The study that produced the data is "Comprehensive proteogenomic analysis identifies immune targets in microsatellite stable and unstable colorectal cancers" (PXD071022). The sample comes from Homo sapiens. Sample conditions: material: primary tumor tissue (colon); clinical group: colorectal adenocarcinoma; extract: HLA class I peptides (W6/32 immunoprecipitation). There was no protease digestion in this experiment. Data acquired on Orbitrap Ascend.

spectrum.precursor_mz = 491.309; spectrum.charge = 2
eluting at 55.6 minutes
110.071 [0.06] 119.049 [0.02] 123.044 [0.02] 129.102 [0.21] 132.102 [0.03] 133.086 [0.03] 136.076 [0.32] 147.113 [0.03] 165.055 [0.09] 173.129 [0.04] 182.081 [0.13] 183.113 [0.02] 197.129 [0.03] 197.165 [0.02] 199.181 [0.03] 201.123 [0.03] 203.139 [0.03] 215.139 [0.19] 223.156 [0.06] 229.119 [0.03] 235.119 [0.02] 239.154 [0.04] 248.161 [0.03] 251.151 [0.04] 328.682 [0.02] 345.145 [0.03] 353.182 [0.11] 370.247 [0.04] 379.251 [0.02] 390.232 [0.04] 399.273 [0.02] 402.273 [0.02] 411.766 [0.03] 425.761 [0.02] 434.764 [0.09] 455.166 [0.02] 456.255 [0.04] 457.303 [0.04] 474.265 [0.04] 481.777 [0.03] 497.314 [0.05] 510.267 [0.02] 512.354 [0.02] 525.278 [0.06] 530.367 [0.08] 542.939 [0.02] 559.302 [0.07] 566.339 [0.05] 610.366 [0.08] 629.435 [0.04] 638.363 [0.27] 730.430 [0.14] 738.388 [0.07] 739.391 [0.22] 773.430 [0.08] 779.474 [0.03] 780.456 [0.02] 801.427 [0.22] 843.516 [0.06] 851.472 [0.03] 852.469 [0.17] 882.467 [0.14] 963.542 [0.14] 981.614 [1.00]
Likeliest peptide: (pyro)-QLQVKKAAL - strong
Modified residues: cyclisation to pyroglutamate on the N-terminus; Theoretical neutral mass: 980.6019 Da; Explained intensity: 27%; Bond coverage: 6 of 8; From protein: Splicing factor 45 (RBM17, Q96I25); Taxon: Homo sapiens; Residues the ladder does not order: Q1-L2, K6-A7
Identified fragments: y1 (132.102) | y2 (203.139) | y4 (402.273) | y5 (530.367) | y6 (629.435) | y7^2 (379.251) | b3 (353.182) | b7 (779.474) | b8^2 (425.761) | a2 (197.129) | prec (981.614)